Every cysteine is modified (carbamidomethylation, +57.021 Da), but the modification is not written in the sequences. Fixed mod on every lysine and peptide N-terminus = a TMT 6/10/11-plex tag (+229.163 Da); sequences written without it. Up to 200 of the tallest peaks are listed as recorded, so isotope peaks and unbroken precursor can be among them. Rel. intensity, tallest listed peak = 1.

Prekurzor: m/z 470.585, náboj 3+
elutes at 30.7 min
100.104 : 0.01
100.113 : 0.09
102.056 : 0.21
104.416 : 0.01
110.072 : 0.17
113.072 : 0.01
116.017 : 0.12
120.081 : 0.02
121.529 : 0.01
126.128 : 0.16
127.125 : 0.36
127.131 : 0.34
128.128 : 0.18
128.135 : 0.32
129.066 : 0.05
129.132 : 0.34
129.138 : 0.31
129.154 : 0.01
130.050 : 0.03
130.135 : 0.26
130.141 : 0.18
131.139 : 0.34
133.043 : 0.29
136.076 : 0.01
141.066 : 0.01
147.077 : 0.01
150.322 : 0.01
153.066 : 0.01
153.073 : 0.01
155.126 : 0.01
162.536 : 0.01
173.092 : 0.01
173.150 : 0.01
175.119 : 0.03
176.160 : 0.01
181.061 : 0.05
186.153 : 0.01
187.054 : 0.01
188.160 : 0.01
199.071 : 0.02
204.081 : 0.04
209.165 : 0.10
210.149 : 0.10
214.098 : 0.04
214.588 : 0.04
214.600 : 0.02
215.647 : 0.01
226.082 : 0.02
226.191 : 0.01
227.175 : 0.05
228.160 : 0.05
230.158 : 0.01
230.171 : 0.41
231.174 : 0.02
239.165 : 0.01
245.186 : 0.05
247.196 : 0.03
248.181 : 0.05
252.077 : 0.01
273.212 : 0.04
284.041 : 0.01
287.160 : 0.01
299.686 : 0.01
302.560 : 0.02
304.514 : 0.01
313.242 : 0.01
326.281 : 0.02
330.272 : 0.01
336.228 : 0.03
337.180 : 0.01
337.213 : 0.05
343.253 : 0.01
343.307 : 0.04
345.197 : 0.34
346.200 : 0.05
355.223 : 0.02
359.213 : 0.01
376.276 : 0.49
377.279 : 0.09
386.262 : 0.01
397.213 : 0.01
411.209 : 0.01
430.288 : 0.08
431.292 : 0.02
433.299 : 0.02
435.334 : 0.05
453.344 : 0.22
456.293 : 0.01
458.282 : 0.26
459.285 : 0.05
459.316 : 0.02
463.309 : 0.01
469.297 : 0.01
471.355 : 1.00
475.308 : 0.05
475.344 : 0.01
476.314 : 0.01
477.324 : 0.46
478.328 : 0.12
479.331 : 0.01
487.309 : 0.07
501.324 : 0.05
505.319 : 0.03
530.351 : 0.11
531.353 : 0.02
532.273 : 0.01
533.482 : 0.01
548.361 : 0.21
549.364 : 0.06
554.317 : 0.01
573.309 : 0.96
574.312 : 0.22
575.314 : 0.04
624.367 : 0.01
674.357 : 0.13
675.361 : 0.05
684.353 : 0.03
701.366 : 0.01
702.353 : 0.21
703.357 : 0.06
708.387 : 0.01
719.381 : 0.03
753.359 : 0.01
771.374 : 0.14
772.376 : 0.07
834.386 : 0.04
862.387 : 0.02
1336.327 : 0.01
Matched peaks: 102.056 imm(E) | 126.128 tag reporter | 127.125 tag reporter | 127.131 tag reporter | 128.128 tag reporter | 128.135 tag reporter | 129.132 tag reporter | 129.138 tag reporter | 130.135 tag reporter | 130.141 tag reporter | 131.139 tag reporter | 133.043 imm(C(cam)) | 173.092 int. AT | 230.158 y2-18(2+) | 230.171 intact tag | 231.174 intact tag iso1 | 239.165 y2(2+) | 345.197 b1 | 346.200 b1 iso1 | 376.276 y1 | 377.279 y1 iso1 | 430.288 a2 | 431.292 a2 iso1 | 458.282 b2 | 459.285 b2 iso1 | 459.316 y2-18 | 477.324 y2 | 478.328 y2 iso1 | 479.331 y2 iso2 | 530.351 y3-18 | 531.353 y3-18 iso1 | 548.361 y3 | 549.364 y3 iso1 | 573.309 b3 | 574.312 b3 iso1 | 575.314 b3 iso2 | 674.357 a4 | 675.361 a4 iso1 | 702.353 b4 | 703.357 b4 iso1 | 708.387 y4 | 834.386 a5 | 862.387 b5
Proposed peptide: DLDECATK - 99%
Modified residues: only the fixed ones | Molecular formula: C53[13C]8H102N12[15N]2O21S | Intensity explained: 69% | Bonds covered: 7 of 7 | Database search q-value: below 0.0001 | Measured neutral mass: 1408.733 Da

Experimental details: The sample was sourced from Mus musculus. Sample conditions: material: skeletal muscle. The sample was digested using trypsin. Spectrometer: Q Exactive HF.